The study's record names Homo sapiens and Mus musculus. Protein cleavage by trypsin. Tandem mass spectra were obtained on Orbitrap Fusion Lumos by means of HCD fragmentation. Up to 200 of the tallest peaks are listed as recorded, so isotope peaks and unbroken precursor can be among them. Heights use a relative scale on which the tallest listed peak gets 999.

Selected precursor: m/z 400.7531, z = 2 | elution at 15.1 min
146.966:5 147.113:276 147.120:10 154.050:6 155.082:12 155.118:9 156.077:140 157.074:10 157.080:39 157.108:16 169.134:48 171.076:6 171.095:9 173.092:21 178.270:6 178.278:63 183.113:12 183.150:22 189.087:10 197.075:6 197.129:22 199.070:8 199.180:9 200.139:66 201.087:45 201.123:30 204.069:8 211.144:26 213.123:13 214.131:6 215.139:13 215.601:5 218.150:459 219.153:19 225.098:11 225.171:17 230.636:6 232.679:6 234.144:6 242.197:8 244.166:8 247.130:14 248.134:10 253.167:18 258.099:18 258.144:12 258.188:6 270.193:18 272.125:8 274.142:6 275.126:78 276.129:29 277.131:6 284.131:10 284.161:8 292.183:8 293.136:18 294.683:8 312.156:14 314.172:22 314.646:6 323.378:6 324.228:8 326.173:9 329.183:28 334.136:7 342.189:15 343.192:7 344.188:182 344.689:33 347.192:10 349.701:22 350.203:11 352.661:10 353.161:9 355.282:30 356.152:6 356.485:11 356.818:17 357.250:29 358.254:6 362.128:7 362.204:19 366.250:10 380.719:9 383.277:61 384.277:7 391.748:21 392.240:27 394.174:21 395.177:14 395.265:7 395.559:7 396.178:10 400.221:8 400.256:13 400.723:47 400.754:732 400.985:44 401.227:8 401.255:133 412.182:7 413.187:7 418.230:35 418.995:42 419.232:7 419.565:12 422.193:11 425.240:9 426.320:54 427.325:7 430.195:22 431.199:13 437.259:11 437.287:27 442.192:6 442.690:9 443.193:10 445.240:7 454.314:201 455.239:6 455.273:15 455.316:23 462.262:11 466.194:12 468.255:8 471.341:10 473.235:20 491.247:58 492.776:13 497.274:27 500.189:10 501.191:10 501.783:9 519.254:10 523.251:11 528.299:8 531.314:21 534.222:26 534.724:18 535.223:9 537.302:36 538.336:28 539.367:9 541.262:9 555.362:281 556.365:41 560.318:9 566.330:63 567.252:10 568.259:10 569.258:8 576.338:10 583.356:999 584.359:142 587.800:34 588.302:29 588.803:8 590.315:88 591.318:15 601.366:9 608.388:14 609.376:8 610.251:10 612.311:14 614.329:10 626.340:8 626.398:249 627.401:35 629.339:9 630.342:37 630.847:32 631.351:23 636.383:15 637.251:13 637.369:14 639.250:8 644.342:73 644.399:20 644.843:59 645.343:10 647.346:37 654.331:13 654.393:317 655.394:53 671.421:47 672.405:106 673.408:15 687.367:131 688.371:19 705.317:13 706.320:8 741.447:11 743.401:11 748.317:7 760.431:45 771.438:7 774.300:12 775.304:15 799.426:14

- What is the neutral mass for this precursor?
  799.492 Da, where the mass equals 2 times (m/z − 1.00728).

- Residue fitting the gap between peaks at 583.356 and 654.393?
  That is a gap of 71.037, so it matches alanine (A) (residue mass 71.037).

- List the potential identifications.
  * RLIAEAK (confidence 0.99)

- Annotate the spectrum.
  {"147.113": "y1+", "173.092": "AE-CO internal", "200.139": "y2-H2O+", "201.087": "AE internal", "201.123": "y2-NH3+", "218.150": "y2+", "219.153": "y2+ isotope", "242.197": "a2+", "253.167": "b2-NH3+", "270.193": "b2+", "272.125": "AEA internal", "292.183": "b5++", "314.172": "IAE internal", "329.183": "y3-H2O+", "347.192": "y3+", "355.282": "a3+", "366.250": "b3-NH3+", "383.277": "b3+", "384.277": "b3+ isotope", "391.748": "precursor-H2O++", "392.240": "precursor-NH3++", "400.221": "y4-H2O+", "400.754": "precursor++", "401.255": "precursor++ isotope", "418.230": "y4+", "419.232": "y4+ isotope", "426.320": "a4+", "427.325": "a4+ isotope", "437.287": "b4-NH3+", "454.314": "b4+", "455.316": "b4+ isotope", "531.314": "y5+", "555.362": "a5+", "556.365": "a5+ isotope", "566.330": "b5-NH3+", "583.356": "b5+", "584.359": "b5+ isotope", "626.398": "a6+", "627.401": "a6+ isotope", "636.383": "b6-H2O+", "637.369": "b6-NH3+", "644.399": "y6+", "654.393": "b6+", "655.394": "b6+ isotope"}

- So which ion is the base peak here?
  The peak at m/z 583.356 is b5+: the first 5 residues (RLIAE), charge 1+.